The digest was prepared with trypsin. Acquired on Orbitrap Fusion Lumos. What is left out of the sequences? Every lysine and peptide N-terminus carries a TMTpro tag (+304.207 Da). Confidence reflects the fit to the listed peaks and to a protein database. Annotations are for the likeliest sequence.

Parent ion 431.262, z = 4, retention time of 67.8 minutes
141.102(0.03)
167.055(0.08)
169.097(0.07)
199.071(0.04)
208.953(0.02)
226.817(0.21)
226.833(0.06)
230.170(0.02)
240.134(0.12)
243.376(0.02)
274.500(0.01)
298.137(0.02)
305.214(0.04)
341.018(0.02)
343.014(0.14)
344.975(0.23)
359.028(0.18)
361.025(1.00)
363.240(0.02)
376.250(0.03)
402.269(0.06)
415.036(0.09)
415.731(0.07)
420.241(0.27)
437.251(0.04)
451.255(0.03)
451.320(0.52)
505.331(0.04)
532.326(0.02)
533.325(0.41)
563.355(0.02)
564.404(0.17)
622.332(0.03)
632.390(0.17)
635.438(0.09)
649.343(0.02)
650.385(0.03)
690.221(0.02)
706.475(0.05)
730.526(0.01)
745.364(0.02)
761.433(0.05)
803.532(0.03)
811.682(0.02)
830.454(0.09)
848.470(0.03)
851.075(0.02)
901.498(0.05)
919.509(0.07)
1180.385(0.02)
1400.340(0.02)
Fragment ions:
451.320: y1
564.404: y2
635.438: y3
706.475: y4
803.532: y5
402.269: y5²⁺
420.241: b1
533.325: b2
632.390: b3
761.433: b4
848.470: b5
919.509: b6
830.454: b5-H2O
901.498: b6-H2O
505.331: a2
141.102: internal AP-CO
169.097: internal AP
240.134: internal APA
305.214: intact tag
Call: DLVESAPAALK
Confidence: 0.99
Also possible: none
PTMs: only the fixed ones | Explained intensity: 48% | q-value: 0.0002 | Precursor neutral mass: 1721.019 Da